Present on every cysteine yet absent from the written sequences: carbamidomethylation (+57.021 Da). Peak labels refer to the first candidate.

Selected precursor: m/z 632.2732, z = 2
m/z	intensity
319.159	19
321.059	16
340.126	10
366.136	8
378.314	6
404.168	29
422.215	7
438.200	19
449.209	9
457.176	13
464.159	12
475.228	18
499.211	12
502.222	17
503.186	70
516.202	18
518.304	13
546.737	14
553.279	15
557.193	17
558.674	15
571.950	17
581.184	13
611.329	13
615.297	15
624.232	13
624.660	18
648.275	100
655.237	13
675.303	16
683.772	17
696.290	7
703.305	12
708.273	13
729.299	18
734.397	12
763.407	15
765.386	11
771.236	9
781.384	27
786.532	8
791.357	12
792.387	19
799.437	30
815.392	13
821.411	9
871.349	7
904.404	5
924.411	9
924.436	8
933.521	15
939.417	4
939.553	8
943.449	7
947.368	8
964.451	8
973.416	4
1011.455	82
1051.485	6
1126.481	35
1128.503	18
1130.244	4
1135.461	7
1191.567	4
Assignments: 648.275 -> y5; 1011.455 -> y8 +SYI; 1126.481 -> y9 +D; 340.126 -> b3 +HDS; 503.186 -> b4 +Y
Peptide call: HDSYIPCSER
Certainty: 99%
Elemental formula: C52H78N16O19S | Share of listed intensity explained: 28% | Bond coverage: 5 of 9 | Source protein: ARF GTPase-activating protein GIT2 (Git2, Q9JLQ2) | Protein positions: 615-624 | Protein's organism: Mus musculus | Precursor neutral mass: 1262.532 Da

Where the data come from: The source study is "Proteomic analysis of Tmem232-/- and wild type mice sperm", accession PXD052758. The origin of the sample is Mus musculus. Enzyme used for proteolysis: trypsin. The mass spectrometer was timsTOF Pro. Fragment m/z values are singly charged equivalents where a charge could be assigned, and as recorded otherwise.